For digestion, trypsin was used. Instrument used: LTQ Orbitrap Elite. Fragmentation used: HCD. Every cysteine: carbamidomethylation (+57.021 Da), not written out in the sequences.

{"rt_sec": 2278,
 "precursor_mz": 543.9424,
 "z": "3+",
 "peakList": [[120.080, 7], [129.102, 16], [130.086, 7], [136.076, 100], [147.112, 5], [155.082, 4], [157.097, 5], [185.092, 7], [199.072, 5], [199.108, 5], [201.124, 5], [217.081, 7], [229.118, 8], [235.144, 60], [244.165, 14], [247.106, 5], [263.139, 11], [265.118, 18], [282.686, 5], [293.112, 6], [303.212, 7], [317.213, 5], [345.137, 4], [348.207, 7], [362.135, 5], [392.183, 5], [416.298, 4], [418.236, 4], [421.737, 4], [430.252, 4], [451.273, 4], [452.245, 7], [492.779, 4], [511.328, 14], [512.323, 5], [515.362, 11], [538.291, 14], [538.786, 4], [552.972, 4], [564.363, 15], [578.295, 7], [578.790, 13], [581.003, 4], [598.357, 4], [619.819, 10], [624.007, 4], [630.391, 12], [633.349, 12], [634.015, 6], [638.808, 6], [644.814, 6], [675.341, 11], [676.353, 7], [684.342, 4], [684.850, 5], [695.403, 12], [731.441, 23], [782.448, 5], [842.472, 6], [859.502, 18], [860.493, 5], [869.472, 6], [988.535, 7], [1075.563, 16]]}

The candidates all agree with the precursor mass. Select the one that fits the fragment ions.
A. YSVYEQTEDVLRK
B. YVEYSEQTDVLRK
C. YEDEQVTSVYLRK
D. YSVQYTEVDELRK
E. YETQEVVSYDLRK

YVEYSEQTDVLRK, candidate B. Counting the matched b and y ions gives 7 for A, 15 for B, 4 for C, 3 for D and 4 for E.

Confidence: very strong, 99%
Ion assignments: immonium Y 136.076, a2 235.144, y6 731.441, EY-CO internal 265.118, y7 859.502, y9 1075.563, y1-H2O 129.102, y9^2 538.291, y5 630.391, b2 263.139, y4 515.362, y11-H2O^2 675.341, y10^2 619.819, VE internal 229.118, y1-NH3 130.086, y2 303.212, SE internal 217.081, y8 988.535, y7-NH3 842.472, EY internal 293.112, y11^2 M+1 684.850, y1 147.112, SE-H2O internal 199.072, b3 392.183, VE-CO internal 201.124, y7-NH3^2 421.737, SEQ internal 345.137, y11^2 684.342, y3 416.298, y7^2 430.252